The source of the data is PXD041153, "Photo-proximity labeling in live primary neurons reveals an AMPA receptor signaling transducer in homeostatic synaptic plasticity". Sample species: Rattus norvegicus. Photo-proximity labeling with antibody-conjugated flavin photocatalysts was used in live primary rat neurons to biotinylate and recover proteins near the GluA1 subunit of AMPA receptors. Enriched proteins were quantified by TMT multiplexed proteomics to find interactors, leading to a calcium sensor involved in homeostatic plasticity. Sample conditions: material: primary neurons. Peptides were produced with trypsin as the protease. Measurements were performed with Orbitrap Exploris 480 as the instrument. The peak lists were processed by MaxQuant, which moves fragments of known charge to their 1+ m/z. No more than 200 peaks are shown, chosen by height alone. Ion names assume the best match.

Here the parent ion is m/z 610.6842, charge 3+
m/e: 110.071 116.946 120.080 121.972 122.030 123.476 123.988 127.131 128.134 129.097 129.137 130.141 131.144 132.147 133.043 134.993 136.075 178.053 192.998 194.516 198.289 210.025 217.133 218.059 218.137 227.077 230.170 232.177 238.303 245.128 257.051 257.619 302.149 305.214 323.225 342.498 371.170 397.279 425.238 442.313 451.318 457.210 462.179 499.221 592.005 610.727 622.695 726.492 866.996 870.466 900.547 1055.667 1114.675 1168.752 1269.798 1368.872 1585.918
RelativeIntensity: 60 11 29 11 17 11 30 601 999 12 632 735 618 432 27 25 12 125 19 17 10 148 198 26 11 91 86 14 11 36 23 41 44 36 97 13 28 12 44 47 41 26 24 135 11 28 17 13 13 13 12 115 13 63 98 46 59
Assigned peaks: 120.080 [immonium F], 127.131 [reporter], 128.134 [reporter], 129.137 [reporter], 130.141 [reporter], 131.144 [reporter], 132.147 [reporter], 133.043 [immonium C(cam)], 217.133 [a2], 218.137 [a2 iso1], 245.128 [b2], 302.149 [b3], 305.214 [cleaved tag], 442.313 [y2++], 451.318 [y1], 462.179 [b4], 866.996 [y10++], 1055.667 [y4], 1168.752 [y5], 1269.798 [y6], 1368.872 [y7], 1585.918 [y9]
Best hit: PFGC[Carbamidomethyl]VTLGDK[TMTpro]K[TMTpro] - firm, 99%
Chemical formula: C70[13C]14H138N16[15N]4O22S
Theoretical neutral mass: 1829.0366 Da
Share of listed intensity explained: 80%
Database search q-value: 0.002